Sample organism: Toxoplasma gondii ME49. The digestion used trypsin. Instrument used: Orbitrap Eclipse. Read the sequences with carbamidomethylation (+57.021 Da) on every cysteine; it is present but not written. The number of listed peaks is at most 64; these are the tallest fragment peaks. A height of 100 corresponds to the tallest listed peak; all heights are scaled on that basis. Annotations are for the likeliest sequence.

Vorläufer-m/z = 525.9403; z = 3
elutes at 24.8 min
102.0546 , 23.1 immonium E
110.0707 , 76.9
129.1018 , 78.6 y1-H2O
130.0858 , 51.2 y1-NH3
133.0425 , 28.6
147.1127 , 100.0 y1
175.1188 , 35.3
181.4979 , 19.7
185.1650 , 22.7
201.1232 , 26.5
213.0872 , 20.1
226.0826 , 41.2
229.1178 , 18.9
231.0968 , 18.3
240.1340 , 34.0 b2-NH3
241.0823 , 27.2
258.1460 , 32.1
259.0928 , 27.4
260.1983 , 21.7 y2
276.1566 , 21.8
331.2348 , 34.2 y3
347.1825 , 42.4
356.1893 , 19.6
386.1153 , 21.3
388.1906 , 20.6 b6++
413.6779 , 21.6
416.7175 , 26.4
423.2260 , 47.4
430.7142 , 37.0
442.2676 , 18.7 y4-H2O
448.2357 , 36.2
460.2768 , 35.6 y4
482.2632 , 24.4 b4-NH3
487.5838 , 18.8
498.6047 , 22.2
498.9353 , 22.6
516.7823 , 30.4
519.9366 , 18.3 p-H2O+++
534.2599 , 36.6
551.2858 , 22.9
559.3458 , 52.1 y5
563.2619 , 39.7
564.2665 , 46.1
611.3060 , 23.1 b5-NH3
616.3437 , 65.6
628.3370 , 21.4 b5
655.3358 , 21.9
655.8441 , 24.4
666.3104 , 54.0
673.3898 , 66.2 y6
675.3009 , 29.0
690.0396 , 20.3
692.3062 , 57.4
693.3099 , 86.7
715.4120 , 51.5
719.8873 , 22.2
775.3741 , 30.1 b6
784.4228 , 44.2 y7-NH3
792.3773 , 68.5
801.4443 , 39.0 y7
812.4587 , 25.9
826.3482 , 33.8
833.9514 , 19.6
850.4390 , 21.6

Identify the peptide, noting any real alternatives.
QKELEM(+15.99)QNVEAIK (very strong)

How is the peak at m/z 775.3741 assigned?
The peak at m/z 775.3741 is the ion b6, which here means the first 6 residues (QKELEM), charge 1+.

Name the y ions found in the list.
y1, y2, y3, y4, y5, y6 and y7.

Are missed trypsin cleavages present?
Total missed: 1 (after K2).